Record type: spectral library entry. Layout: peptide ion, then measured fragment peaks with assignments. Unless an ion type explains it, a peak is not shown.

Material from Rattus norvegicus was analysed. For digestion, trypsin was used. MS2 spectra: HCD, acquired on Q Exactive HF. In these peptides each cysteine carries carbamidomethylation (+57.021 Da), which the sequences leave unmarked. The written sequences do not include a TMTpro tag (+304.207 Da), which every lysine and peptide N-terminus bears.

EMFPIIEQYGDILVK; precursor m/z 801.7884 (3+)
120.0811 / 11 = imm F
136.0758 / 27 = imm Y
183.1493 / 20 = int PI-CO
211.1442 / 14 = int PI
215.1391 / 6 = int IE-CO
240.0979 / 13 = int EQ-H2O
243.1340 / 14 = int IE
258.1085 / 8 = int EQ
286.1398 / 4 = int GDI
305.2143 / 14 = whole tag
324.2281 / 4 = int PII
336.1189 / 14 = int YGD
371.1927 / 5 = int IEQ
406.2622 / 3 = a1
434.2571 / 25 = b1
451.3199 / 85 = y1
453.2709 / 4 = int PIIE
537.3028 / 6 = a2
550.3887 / 45 = y2
565.2977 / 41 = b2
663.4728 / 28 = y3
684.3714 / 17 = a3
712.3661 / 100 = b3
776.5571 / 5 = y4
809.4193 / 11 = b4
894.5082 / 10 = a5
922.5031 / 59 = b5
948.6053 / 5 = y6
1035.5874 / 12 = b6
1164.6295 / 6 = b7
Posterior probability: 0.99

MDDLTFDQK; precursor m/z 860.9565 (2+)
120.0810 / 36 = imm F
305.2142 / 100 = whole tag
408.2595 / 11 = a1
436.2545 / 15 = b1
451.3197 / 80 = y1
551.2815 / 23 = b2
561.3664 / 7 = y2-H2O
562.3518 / 26 = y2-NH3
579.3782 / 31 = y2
666.3088 / 73 = b3
694.4060 / 15 = y3
779.3929 / 17 = b4
841.4725 / 9 = y4
880.4384 / 7 = b5
1142.5354 / 17 = b7
Posterior probability: 0.99

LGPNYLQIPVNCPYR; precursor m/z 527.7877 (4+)
136.0758 / 100 = imm Y
158.0925 / 7 = y1-NH3
169.1337 / 29 = int PV-CO
175.1191 / 29 = y1
197.1286 / 18 = int PV
212.1030 / 11 = int PN
214.1550 / 14 = int LQ-CO
233.1286 / 11 = int PY-CO
242.1500 / 15 = int LQ
261.1232 / 9 = int PY
305.2143 / 28 = whole tag
311.1714 / 13 = int PVN
321.1558 / 8 = y2-NH3
338.1825 / 6 = y2
390.3036 / 20 = a1
418.2086 / 22 = y3-NH3
418.2984 / 86 = b1
435.2351 / 36 = y3
475.3201 / 72 = b2
595.2659 / 18 = y4
686.4160 / 73 = b4
692.2823 / 9 = y5-NH3
709.3087 / 43 = y5
808.3774 / 13 = y6
821.4838 / 14 = a5
849.4790 / 37 = b5
888.4041 / 9 = y7-NH3
905.4302 / 39 = y7
962.5645 / 7 = b6
Posterior probability: 0.99

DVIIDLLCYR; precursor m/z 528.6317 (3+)
136.0758 / 12 = imm Y
158.0925 / 10 = y1-NH3
175.1190 / 23 = y1
201.1234 / 16 = int ID-CO
229.1182 / 19 = int ID
274.1219 / 5 = int LC
296.1062 / 15 = int CY-CO
305.2142 / 10 = whole tag
321.1557 / 9 = y2-NH3
324.1011 / 3 = int CY
338.1820 / 12 = y2
342.2023 / 8 = int IID
387.2057 / 3 = int LLC
420.2411 / 97 = b1
481.1861 / 13 = y3-NH3
491.3149 / 19 = a2
498.2127 / 29 = y3
519.3098 / 100 = b2
594.2699 / 3 = y4-NH3
604.3991 / 10 = a3
611.2969 / 33 = y4
632.3937 / 50 = b3
724.3808 / 28 = y5
839.4080 / 30 = y6
860.5044 / 16 = b5
952.4918 / 8 = y7
Posterior probability: 0.99

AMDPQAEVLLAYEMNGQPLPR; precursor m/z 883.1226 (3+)
136.0758 / 10 = imm Y
175.1190 / 8 = y1
201.0871 / 15 = int AE
226.1186 / 30 = int PQ
255.1451 / 18 = y2-NH3
272.1716 / 18 = y2
293.1131 / 4 = int YE
297.1557 / 5 = int PQA
300.1553 / 4 = int AEV
305.2143 / 7 = whole tag
376.2514 / 8 = b1
426.1982 / 5 = int PQAE
482.3086 / 22 = y4
507.2925 / 11 = b2
622.3190 / 100 = b3
667.3892 / 7 = y6
719.3716 / 6 = b4
781.4316 / 6 = y7
847.4306 / 20 = b5
912.4722 / 11 = y8
918.4658 / 5 = b6
1041.5145 / 7 = y9
1047.5109 / 12 = b7
1146.5742 / 3 = b8
1204.5776 / 11 = y10
1275.6152 / 9 = y11
1388.6995 / 4 = y12
Posterior probability: 0.99

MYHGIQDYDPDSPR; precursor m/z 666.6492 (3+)
136.0757 / 18 = imm Y
143.1179 / 9 = int GI-CO
158.0924 / 6 = y1-NH3
171.1127 / 3 = int GI
175.1189 / 33 = y1
185.0920 / 5 = int SP
195.0876 / 7 = int HG
213.0868 / 9 = int DP
244.0925 / 5 = int QD
255.1449 / 17 = y2-NH3
272.1714 / 12 = y2
273.1341 / 4 = int YH-CO
300.1187 / 5 = int PDS
301.1293 / 5 = int YH
305.2140 / 10 = whole tag
341.1927 / 3 = y3-H2O
342.1768 / 7 = y3-NH3
358.1505 / 3 = int YHG
359.2032 / 68 = y3
368.6917 / 42 = b3^2
397.2024 / 44 = b4^2
408.2596 / 10 = a1
436.2545 / 49 = b1
553.2739 / 3 = y5-H2O
554.2565 / 8 = y5-NH3
571.2830 / 100 = y5
571.3207 / 16 = a2
575.2875 / 5 = b7^2
599.3178 / 86 = b2
736.3772 / 6 = b3
793.3979 / 7 = b4
849.3730 / 6 = y7
964.4005 / 5 = y8
1075.4313 / 3 = y9-NH3
1092.4591 / 4 = y9
1262.5626 / 4 = y11
Posterior probability: 0.99